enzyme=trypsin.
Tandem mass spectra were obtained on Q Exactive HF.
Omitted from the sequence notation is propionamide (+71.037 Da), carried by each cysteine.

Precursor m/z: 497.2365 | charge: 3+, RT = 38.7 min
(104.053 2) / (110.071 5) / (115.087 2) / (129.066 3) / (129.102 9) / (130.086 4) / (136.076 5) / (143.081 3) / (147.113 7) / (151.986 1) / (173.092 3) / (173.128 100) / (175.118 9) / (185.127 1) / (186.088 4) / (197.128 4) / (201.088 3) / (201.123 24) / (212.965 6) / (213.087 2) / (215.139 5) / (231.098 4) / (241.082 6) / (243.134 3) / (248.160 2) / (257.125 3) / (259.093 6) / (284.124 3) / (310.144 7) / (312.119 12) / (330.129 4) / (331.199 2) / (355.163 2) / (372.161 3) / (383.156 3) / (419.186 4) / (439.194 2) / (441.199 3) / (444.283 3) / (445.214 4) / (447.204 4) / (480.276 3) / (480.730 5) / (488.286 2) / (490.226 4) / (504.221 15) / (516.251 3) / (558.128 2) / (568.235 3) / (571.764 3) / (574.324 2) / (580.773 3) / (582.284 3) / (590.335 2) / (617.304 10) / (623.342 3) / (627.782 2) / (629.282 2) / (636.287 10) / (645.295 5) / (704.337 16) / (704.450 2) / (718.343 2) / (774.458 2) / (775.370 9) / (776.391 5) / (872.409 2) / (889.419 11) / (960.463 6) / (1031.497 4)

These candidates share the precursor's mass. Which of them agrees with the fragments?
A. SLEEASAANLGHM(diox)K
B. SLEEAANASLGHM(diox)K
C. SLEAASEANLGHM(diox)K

Best fit: B
Matched ions (b and y): 12 for A, 16 for B and 8 for C.

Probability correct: 90%
Marked peaks: 104.053 -> immonium M, 110.071 -> immonium H, 115.087 -> internal-AA-CO, 129.102 -> y1-H2O, 130.086 -> y1-NH3, 143.081 -> internal-AA, 147.113 -> y1, 173.092 -> internal-EA-CO, 173.128 -> a2, 186.088 -> internal-AN, 201.088 -> internal-EA, 201.123 -> b2, 215.139 -> internal-LE-CO, 231.098 -> internal-EE-CO, 241.082 -> internal-EE-H2O, 243.134 -> internal-LE, 257.125 -> internal-AAN, 259.093 -> internal-EE, 310.144 -> y2, 312.119 -> internal-EEA-H2O, 330.129 -> internal-EEA, 441.199 -> b4-H2O, 445.214 -> y8 2+, 447.204 -> y3, 480.730 -> y9 2+, 504.221 -> y4, 516.251 -> y10 2+, 571.764 -> y11-H2O 2+, 580.773 -> y11 2+, 617.304 -> y5, 636.287 -> y12-H2O 2+, 645.295 -> y12 2+, 704.337 -> y6, 775.370 -> y7, 872.409 -> y8-NH3, 889.419 -> y8, 960.463 -> y9, 1031.497 -> y10